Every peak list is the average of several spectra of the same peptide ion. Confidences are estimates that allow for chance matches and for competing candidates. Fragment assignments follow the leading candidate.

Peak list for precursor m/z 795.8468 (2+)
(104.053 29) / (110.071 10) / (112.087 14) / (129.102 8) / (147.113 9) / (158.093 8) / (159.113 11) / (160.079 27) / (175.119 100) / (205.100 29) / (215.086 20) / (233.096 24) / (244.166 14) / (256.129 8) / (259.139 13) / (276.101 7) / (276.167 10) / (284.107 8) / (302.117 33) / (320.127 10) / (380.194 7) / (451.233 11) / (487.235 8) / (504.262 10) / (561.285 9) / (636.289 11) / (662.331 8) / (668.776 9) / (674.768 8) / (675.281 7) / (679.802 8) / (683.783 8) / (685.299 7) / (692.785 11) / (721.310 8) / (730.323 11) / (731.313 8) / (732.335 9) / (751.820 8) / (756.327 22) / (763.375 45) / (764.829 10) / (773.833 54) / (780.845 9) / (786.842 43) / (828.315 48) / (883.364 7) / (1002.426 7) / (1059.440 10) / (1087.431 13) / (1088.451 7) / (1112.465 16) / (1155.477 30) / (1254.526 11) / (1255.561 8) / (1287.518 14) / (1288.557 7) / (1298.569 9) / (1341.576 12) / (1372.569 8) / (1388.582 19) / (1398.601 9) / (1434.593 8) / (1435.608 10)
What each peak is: 175.119 -> y1 +R; 276.167 -> y2 +T; 504.262 -> y4 +PM; 561.285 -> y5 +G; 662.331 -> y6 +T; 763.375 -> y7 +T; 636.289 -> y12^2; 679.802 -> y13^2 +S; 730.323 -> y14^2 +T; 233.096 -> b2 +MT; 320.127 -> b3 +S; 828.315 -> b8; 1087.431 -> b11 +TTG; 158.093 -> y1-NH3; 259.139 -> y2-NH3; 487.235 -> y4-NH3; 883.364 -> y8-NH3; 1155.477 -> y11-NH3; 1254.526 -> y12-NH3; 1341.576 -> y13-NH3; 215.086 -> b2-H2O; 302.117 -> b3-H2O; 205.100 -> a2; 1059.440 -> a11; 786.842 -> parent-H2O^2; 256.129 -> int TGP; 104.053 -> imm M; 112.087 -> imm R-NH3; 1088.451 -> b11+i
First choice: MTSVGSQDTTGPMTR + a sodium ion in place of a proton (+21.982 Da) (site open) (confidence 99%)
Species: Escherichia coli

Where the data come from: Sample from Escherichia coli. Ions fragmented via HCD.